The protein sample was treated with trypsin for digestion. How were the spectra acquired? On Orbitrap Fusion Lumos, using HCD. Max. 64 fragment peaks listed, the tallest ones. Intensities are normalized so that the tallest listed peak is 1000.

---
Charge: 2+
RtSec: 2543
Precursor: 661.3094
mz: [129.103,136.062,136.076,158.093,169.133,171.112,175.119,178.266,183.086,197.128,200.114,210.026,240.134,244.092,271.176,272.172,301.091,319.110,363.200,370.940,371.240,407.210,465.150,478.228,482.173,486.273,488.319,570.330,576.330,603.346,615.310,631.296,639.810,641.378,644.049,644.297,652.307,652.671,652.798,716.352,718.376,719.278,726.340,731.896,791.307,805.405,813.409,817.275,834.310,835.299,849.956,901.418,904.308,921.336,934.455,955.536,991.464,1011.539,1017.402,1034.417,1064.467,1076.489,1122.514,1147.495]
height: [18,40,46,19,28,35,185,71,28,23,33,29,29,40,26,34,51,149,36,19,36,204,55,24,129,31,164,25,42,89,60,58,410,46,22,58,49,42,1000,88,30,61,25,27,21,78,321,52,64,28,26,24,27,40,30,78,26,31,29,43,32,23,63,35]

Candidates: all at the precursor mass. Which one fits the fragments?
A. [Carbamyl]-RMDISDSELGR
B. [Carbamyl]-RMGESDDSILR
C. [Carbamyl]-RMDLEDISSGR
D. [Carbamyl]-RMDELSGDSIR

It's B: [Carbamyl]-RMGESDDSILR.

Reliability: probable, 85%
Marked peaks:
ion	m/z
y1-NH3	158.093
y1	175.119
b1	200.114
y2-NH3	271.176
y4	488.319
y5	603.346
prec-H2O^2+	652.307
prec-NH3^2+	652.798
y6	718.376
b6	719.278
y7	805.405
b7-NH3	817.275
b7	834.310
b8-NH3	904.308
b8	921.336
y8	934.455
y9	991.464
b9-NH3	1017.402
b9	1034.417
y10	1122.514
b10	1147.495